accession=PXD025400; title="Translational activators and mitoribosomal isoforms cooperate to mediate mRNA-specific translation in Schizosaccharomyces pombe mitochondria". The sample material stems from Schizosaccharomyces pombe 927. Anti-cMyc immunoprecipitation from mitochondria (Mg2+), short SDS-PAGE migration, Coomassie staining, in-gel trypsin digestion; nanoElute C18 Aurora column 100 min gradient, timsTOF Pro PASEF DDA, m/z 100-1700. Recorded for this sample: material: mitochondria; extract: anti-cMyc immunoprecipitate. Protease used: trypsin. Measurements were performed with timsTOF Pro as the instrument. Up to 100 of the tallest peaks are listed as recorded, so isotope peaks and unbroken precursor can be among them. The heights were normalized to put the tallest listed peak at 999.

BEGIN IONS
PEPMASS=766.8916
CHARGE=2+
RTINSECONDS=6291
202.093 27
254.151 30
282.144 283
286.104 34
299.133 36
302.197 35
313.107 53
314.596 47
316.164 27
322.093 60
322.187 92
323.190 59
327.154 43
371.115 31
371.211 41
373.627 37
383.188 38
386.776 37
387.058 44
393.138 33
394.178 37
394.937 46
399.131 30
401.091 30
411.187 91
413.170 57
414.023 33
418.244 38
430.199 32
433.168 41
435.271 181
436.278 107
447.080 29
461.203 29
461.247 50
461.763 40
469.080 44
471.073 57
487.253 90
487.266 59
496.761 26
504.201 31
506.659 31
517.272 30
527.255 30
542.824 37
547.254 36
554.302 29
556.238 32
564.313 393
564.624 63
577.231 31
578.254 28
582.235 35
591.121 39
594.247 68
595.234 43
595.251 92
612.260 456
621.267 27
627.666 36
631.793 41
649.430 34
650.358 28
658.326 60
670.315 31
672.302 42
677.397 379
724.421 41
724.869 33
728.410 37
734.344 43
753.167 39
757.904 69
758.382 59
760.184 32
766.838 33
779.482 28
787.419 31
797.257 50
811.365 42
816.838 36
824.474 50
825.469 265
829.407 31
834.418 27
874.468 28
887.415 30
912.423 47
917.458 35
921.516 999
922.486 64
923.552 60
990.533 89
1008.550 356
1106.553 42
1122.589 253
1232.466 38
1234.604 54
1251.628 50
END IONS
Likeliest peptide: [Gln->pyro-Glu]-QAVENSPFLEIFR [99%]
Modified residues: cyclisation to pyroglutamate on the N-terminus
Elemental formula: C71H105N17O21
Precursor mass error: +1.0 ppm
Cleavages seen: 8 of 12
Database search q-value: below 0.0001
Residues whose order the peaks leave open: Q1-V3, P7-F8, F12-R13
Labelled peaks: 254.15 a3; 282.14 b3; 299.13 internal NSP; 322.19 y2; 411.19 b4; 418.24 y3-NH3; 435.27 y3; 436.28 y3 isotope; 487.25 internal PFLE; 564.31 y4; 594.25 b6-H2O; 595.23 b6-NH3; 612.26 b6; 677.40 y5; 758.38 p-NH3 2+; 921.52 y7; 990.53 y8-H2O; 1008.55 y8; 1122.59 y9; 1234.60 y10-NH3; 1251.63 y10